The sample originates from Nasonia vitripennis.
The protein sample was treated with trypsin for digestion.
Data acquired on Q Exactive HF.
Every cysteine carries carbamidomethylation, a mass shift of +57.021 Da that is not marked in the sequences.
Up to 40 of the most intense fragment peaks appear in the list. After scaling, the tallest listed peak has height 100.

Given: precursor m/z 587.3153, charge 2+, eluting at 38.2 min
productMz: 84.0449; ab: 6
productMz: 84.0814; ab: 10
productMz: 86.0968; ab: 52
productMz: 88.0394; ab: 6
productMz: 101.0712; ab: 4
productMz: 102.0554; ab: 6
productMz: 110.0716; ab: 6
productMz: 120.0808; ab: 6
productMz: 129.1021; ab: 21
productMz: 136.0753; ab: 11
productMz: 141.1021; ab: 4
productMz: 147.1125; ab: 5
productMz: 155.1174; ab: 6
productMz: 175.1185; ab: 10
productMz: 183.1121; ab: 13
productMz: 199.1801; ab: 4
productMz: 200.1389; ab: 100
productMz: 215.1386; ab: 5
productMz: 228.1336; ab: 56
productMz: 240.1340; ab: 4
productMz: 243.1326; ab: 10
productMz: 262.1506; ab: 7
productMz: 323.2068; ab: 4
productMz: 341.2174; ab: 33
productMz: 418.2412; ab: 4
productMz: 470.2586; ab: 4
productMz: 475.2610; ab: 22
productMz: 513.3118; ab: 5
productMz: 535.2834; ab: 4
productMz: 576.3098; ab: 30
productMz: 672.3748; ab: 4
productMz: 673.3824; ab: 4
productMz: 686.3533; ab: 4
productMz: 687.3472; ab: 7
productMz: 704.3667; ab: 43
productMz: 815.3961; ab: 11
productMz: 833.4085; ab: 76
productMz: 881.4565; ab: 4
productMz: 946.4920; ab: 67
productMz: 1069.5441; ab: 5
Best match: NLLEQTGGVSR
Confidence: 0.99
Could also be: -
Molecular formula: C48H84N16O18 | Cleavages seen: 8 of 10 | Source protein: SHSP domain-containing protein (100114572, A0A7M7QS06) | Location: 53-63
Ion assignments: 175.1185 -> y_1 | 262.1506 -> y_2 | 418.2412 -> y_4 | 475.2610 -> y_5 | 576.3098 -> y_6 | 704.3667 -> y_7 | 833.4085 -> y_8 | 946.4920 -> y_9 | 228.1336 -> b_2 | 341.2174 -> b_3 | 470.2586 -> b_4 | 686.3533 -> y_7-H2O | 687.3472 -> y_7-NH3 | 815.3961 -> y_8-H2O | 323.2068 -> b_3-H2O | 200.1389 -> a_2 | 215.1386 -> int LE-CO | 243.1326 -> int LE | 84.0449 -> imm. E-H2O | 86.0968 -> imm. L/I | 101.0712 -> imm. Q | 102.0554 -> imm. E